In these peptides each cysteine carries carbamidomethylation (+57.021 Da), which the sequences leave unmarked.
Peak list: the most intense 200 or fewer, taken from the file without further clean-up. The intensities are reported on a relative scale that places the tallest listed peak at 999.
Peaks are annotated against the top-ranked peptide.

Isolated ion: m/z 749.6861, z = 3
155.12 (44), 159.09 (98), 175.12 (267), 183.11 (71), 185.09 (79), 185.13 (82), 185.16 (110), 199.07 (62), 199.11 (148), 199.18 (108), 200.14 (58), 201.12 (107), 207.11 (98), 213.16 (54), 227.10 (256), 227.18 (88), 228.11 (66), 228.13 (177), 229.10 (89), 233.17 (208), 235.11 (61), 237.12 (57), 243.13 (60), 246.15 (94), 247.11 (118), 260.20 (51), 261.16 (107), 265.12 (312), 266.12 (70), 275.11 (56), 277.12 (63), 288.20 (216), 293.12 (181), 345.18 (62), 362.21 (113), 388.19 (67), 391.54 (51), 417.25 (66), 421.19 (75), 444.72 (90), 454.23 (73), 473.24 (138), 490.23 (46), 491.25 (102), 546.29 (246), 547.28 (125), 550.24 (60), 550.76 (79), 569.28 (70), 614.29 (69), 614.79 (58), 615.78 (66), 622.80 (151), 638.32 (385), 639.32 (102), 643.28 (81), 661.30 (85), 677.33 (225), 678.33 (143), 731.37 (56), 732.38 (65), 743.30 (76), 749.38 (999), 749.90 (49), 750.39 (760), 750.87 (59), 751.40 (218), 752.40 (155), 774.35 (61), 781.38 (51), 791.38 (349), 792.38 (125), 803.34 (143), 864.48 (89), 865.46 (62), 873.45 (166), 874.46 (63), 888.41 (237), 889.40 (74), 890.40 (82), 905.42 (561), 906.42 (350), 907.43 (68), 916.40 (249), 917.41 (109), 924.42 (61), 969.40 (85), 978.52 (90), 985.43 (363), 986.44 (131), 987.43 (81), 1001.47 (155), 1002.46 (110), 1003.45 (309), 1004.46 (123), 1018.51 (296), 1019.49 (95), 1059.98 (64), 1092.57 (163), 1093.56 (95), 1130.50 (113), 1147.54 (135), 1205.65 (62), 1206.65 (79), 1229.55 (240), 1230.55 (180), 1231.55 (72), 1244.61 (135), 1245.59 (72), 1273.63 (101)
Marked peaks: 175.12 y1 +R; 288.20 y2 +I; 417.25 y3 +Q[+0.9840]; 546.29 y4 +E; 677.33 y5 +M; 791.38 y6 +N; 905.42 y7 +N; 1018.51 y8 +L; 1147.54 y9 +E; 1244.61 y10 +P; 622.80 y10 2+; 261.16 b2 +IF; 421.19 b3 +C; 803.34 b7; 1003.45 b9 +LS; 550.76 b10 2+ +P; 1229.55 b11 +E; 774.35 y6-NH3; 888.41 y7-NH3; 1001.47 y8-NH3; 1130.50 y9-NH3; 614.29 y10-NH3 2+; 985.43 b9-H2O; 233.17 a2; 183.11 int. LS-H2O; 185.09 int. SP; 199.11 int. PE-CO; 200.14 int. LN-CO; 201.12 int. LS; 227.10 int. PE; 228.13 int. LN; 229.10 int. NN; 243.13 int. EL; 228.11 int. PE isotope; 678.33 y5 isotope; 792.38 y6 isotope; 906.42 y7 isotope; 907.43 y7 2nd isotope; 986.44 b9-H2O isotope; 1230.55 b11 isotope; 1231.55 b11 2nd isotope
Peptide candidates:
1. IFCMHGGLSPELNNMEQ[+0.9840]IR [0.99]
Elemental formula: C95H151N27O30S3 | Share of listed intensity explained: 46% | Bond coverage: 13 of 18 | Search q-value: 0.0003 | Observed mass: 2246.036 Da | Order not shown by the fragments: I1-F2, M4-G7, L8-S9

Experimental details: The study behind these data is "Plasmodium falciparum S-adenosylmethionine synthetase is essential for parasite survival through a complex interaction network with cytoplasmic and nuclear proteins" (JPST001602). Sample details: organism: Plasmodium falciparum; strain: NF54; extract: streptavidin pull-down of biotinylated proteins; method: nanoLC-MS/MS Orbitrap Exploris 480 DDA positive mode. Peptides were produced with trypsin as the protease. Precursor fragmentation: HCD.